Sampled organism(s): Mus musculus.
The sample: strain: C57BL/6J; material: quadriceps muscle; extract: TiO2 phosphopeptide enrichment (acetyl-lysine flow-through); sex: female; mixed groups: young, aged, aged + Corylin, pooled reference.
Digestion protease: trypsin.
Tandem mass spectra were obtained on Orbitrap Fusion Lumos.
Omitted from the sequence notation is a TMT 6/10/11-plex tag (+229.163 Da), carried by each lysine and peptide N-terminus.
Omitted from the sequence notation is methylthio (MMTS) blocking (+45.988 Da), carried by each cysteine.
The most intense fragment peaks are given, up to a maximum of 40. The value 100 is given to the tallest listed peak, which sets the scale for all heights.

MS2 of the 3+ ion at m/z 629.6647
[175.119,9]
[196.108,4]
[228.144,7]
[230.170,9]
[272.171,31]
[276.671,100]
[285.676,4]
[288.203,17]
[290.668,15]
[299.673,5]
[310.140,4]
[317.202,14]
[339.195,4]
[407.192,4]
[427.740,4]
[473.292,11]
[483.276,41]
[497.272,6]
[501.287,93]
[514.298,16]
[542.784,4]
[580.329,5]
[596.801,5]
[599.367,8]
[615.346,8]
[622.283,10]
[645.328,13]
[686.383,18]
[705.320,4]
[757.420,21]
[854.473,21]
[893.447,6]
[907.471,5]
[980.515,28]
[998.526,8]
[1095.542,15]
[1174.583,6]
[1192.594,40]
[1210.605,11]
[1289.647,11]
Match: SPSPPPDGS(-h2o)PAATPEIR, probability 85%
Modified residues: dehydration on S9
Precursor error: -0.7 ppm
Explained intensity: 66%
Cleavages seen: 13 of 16
Protein: Myc box-dependent-interacting protein 1 (Bin1, O08539)
Position in protein: 296-312
Marked peaks: 175.119 [y1], 230.170 [cleaved tag], 288.203 [y2], 310.140 [int. PPD], 317.202 [b1], 407.192 [int. PPPD], 427.740 [y8++], 473.292 [a3], 483.276 [b3-H2O], 497.272 [y4-NH3], 501.287 [b3], 514.298 [y4], 580.329 [b4-H2O], 596.801 [y12++], 615.346 [y5], 645.328 [y13++], 686.383 [y6], 757.420 [y7], 854.473 [y8], 907.471 [b7], 980.515 [y10], 1095.542 [y11], 1174.583 [y12-H2O], 1192.594 [y12], 1289.647 [y13]